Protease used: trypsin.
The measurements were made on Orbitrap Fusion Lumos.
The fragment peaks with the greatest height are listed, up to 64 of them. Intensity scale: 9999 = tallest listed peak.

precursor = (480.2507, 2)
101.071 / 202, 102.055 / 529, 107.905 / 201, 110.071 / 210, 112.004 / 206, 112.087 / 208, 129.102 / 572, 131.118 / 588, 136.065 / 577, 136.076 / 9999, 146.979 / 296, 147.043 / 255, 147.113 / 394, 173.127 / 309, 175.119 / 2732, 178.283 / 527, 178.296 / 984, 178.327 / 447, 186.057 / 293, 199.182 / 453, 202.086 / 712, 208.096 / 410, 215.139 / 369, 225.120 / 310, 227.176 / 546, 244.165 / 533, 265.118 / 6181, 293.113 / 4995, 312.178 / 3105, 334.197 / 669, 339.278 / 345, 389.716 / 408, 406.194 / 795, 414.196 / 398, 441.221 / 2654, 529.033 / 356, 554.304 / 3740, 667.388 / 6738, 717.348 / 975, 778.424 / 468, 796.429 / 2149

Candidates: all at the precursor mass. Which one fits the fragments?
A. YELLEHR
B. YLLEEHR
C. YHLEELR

The answer is A. Matches among the b and y ions: 9 for A, 4 for B and 2 for C.

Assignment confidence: very high, 99%
Ion assignments:
ion	m/z
immonium E	102.055
immonium H	110.071
immonium R-NH3	112.087
immonium Y	136.076
y1	175.119
LL-CO internal	199.182
LL internal	227.176
a2	265.118
b2	293.113
y2	312.178
y5^2+	334.197
y6-H2O^2+	389.716
b3	406.194
y3	441.221
y4	554.304
y5	667.388
y6-H2O	778.424
y6	796.429